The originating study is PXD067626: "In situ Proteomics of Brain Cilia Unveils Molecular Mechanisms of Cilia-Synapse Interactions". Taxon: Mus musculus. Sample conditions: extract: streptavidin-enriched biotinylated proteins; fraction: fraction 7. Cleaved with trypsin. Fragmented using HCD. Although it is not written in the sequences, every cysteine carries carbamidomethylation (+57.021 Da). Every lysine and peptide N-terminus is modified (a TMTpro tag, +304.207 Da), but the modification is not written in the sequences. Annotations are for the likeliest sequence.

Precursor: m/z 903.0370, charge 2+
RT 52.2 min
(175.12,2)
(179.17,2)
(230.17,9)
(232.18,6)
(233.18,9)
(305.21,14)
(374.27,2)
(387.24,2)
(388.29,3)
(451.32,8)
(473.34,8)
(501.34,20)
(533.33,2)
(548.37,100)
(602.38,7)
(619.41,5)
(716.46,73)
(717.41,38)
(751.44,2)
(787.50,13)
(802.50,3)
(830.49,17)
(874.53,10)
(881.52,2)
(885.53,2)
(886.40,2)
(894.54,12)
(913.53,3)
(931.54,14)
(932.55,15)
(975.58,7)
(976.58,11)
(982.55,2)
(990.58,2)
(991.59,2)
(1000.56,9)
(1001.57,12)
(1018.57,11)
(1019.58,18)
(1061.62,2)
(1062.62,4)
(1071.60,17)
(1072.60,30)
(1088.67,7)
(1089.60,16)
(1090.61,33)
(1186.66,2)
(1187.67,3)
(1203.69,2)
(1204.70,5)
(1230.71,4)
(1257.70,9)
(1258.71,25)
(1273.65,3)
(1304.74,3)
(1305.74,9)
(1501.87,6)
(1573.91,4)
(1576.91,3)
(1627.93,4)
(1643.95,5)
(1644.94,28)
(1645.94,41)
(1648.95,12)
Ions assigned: y1 451.32 | y2 548.37 | y3 619.41 | y4 716.46 | y5 787.50 | y6 874.53 | y7 975.58 | y8 1088.67 | y9 1203.69 | y10 1304.74 | b2 501.34 | b3 602.38 | b4 717.41 | b5 830.49 | b6 931.54 | b7 1018.57 | b9 1186.66 | b10 1257.70 | b6-H2O 913.53 | b7-H2O 1000.56 | b8-H2O 1071.60 | a1 374.27 | a2 473.34 | a5 802.50 | a7 990.58 | intact tag 305.21 | b6 M+1 932.55 | b9 M+1 1187.67
ID: PVTDLTSAPAPK
Posterior probability: 99%
Modifications: only the fixed ones; Molecular formula: C69[13C]14H139N15[15N]4O24; Monoisotopic mass: 1804.0591 Da; Precursor mass error: +0.2 ppm; Precursor neutral mass: 1804.059 Da